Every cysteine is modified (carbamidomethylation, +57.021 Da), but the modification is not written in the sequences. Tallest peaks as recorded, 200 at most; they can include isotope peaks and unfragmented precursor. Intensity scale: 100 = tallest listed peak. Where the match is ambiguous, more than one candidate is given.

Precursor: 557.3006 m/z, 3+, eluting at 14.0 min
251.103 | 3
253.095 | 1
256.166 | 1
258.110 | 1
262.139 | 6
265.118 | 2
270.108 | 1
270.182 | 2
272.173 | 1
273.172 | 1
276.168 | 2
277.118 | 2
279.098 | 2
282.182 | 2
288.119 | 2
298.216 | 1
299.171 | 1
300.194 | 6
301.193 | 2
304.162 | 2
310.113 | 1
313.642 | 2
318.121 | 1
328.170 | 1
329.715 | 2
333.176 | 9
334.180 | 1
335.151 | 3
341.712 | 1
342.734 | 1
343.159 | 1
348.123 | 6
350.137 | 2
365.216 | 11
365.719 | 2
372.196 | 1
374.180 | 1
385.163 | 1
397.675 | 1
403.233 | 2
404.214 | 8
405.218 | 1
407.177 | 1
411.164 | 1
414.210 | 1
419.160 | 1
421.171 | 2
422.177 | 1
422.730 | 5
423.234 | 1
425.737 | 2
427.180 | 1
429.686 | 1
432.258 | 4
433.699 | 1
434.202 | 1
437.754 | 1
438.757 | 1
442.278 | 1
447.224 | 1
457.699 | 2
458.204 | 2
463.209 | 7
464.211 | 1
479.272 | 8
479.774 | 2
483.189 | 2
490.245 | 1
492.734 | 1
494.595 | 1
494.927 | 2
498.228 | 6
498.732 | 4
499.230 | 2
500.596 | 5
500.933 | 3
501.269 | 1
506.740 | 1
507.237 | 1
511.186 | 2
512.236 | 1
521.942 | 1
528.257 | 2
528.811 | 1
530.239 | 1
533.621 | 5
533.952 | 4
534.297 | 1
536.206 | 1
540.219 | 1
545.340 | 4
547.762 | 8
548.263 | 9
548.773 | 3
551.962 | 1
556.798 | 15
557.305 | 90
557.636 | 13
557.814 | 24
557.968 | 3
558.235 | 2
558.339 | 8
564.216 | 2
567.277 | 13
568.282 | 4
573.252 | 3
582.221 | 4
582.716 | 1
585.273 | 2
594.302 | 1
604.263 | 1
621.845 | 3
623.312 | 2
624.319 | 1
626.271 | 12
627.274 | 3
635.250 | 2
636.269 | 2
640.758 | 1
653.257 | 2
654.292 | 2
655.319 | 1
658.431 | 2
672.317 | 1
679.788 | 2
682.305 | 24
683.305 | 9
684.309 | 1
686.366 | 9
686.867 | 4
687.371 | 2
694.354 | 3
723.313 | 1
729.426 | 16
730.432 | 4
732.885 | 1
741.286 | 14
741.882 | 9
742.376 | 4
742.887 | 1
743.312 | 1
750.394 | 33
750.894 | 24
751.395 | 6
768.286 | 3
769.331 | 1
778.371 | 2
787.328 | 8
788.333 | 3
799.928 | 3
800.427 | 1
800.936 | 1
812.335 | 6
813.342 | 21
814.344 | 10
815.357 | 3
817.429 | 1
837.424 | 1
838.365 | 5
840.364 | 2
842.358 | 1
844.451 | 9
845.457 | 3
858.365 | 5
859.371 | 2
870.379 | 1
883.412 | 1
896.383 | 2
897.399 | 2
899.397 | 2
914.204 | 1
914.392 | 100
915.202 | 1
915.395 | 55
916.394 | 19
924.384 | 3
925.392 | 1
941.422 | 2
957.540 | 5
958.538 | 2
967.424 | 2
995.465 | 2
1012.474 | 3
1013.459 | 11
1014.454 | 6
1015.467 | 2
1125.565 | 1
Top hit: AVQERPDSELLKER (99%)
Modified residues: none
Calculated mass: 1668.8795 Da
Error: +0.3 ppm
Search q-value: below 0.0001
Annotated peaks: y4++ 273.172 | b3 299.171 | y2 304.162 | y5++ 329.715 | y3 432.258 | b8-NH3++ 433.699 | b8-NH3++ M+1 434.202 | y7++ 437.754 | b9-NH3++ 498.228 | b9-NH3++ M+1 498.732 | b9-NH3++ M+2 499.230 | y12+++ 500.596 | y12+++ M+1 500.933 | y12+++ M+2 501.269 | b9++ 506.740 | b9++ M+1 507.237 | y13+++ 533.621 | y13+++ M+1 533.952 | y4 545.340 | prec+++ 557.305 | prec+++ M+1 557.636 | prec+++ M+2 557.968 | y10++ 621.845 | y5 658.431 | y11++ 686.366 | y11++ M+1 686.867 | y11++ M+2 687.371 | y12-NH3++ 741.882 | y12++ 750.394 | y12++ M+1 750.894 | y12++ M+2 751.395 | y13++ 799.928 | y13++ M+1 800.427 | y13++ M+2 800.936 | b9 1012.474 | b10 1125.565
Probable co-eluting peptide: VVTMDYAADK [z=2] - y2 262.139 | b3 300.194 | y3 333.176 | y4 404.214 | y5 567.277 | y6 682.305 | y7 813.342 | y8 914.392 | y9 1013.459

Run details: Organism: Myxococcus xanthus. The sample: material: cells; treatment: biotin 100 µM and cephalexin 35 µg/ml; time: 4 h; medium: 1% CTT liquid medium; extract: streptavidin enrichment of biotinylated proteins, on-bead tryptic digest. Enzyme used for proteolysis: trypsin. Run on Orbitrap Exploris 480, fragmented with HCD.